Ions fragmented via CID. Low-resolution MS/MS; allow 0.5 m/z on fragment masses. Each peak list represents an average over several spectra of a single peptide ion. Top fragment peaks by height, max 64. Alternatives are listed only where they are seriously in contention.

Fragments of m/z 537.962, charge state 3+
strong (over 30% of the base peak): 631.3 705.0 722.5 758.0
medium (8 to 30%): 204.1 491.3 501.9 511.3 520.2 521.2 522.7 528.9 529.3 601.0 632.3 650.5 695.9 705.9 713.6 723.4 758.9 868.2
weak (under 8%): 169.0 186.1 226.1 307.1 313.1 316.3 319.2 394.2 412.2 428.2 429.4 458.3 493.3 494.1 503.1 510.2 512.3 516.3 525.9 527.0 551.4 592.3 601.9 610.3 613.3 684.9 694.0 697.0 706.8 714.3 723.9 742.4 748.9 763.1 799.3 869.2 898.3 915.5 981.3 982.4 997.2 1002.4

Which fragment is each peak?
- 204.1: y2 +GK
- 319.2: y3 +D
- 631.3: y6 +PSK
- 915.5: y9 +GNL
- 458.3: y9++
- 1002.4: y10 +S
- 501.9: y10++
- 551.4: y11++ +V
- 601.0: y12++ +V
- 650.5: y13++ +V
- 694.0: y14++ +S
- 722.5: y15++ +G
- 758.0: y16++ +A
- 169.0: b2 +PA
- 226.1: b3 +G
- 313.1: b4 +S
- 412.2: b5 +V
- 511.3: b6 +V
- 610.3: b7 +V
- 491.3: b11++
- 705.0: b15++
- 186.1: y2-H2O
- 516.3: y5-H2O
- 613.3: y6-H2O
- 713.6: y15-H2O++
- 394.2: b5-H2O
- 695.9: b15-H2O++
- 512.3: b6 iso1
- 632.3: y6 iso1

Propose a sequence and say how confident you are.
- PAGSVVVSGNLPSKDGK [confident, 99%]

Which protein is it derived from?
2,3,4,5-tetrahydropyridine-2,6-dicarboxylate N-succinyltransferase (dapD, P0A9D8), residues 228 to 244.

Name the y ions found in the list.
y2, y3, y6, y9, y10, y11, y12, y13, y14, y15 and y16.

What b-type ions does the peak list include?
b2, b3, b4, b5, b6, b7, b11 and b15.

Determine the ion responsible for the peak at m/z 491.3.
m/z: 491.3 | Ion: b11++ | Description: the first 11 residues (PAGSVVVSGNL), charge 2+